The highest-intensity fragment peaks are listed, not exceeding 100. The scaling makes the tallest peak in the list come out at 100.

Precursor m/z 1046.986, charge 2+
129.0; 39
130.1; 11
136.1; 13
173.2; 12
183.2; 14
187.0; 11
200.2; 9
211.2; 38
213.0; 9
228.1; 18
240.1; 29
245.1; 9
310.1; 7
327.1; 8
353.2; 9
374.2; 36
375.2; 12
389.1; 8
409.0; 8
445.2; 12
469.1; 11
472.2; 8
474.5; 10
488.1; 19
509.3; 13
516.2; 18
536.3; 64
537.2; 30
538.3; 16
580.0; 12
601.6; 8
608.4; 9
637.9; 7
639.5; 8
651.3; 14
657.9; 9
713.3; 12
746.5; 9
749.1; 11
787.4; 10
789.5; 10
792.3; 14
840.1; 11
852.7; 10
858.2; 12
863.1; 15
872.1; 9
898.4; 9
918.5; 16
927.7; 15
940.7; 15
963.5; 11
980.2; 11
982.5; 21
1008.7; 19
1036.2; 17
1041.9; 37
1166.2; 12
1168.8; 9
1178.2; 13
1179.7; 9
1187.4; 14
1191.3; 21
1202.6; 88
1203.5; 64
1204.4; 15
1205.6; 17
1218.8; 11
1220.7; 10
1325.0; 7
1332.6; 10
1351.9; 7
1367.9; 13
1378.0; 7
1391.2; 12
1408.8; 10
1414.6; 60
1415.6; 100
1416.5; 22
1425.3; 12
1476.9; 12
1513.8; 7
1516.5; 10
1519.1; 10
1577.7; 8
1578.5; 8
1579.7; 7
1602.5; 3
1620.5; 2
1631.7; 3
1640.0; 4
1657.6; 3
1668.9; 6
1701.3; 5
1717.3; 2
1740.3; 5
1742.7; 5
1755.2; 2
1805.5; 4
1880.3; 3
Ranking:
1. AAPLYYPDPYGAYDPTYR, very likely
PTMs: none
Molecular formula: C100H133N21O29
Theoretical neutral mass: 2091.9578 Da
Backbone bonds with an ion: 7 of 17
Measured neutral mass: 2091.957 Da
Labelled peaks: 1202.6 (y10), 536.3 (y4), 1203.5 (y10 13C), 1414.6 (y12), 537.2 (y4 13C), 240.1 (b3), 516.2 (b5), 651.3 (y5), 136.1 (Y immonium), 789.5 (y13(2+)), 353.2 (b4), 1577.7 (y13), 1578.5 (y13 13C)

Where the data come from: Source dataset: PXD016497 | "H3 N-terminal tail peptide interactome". The sample analysed here came from Xenopus laevis. Cleaved with trypsin. Mass spectrometer: Orbitrap Fusion. Fragmentation method: HCD. MS2 resolution: low (0.5 m/z tolerance).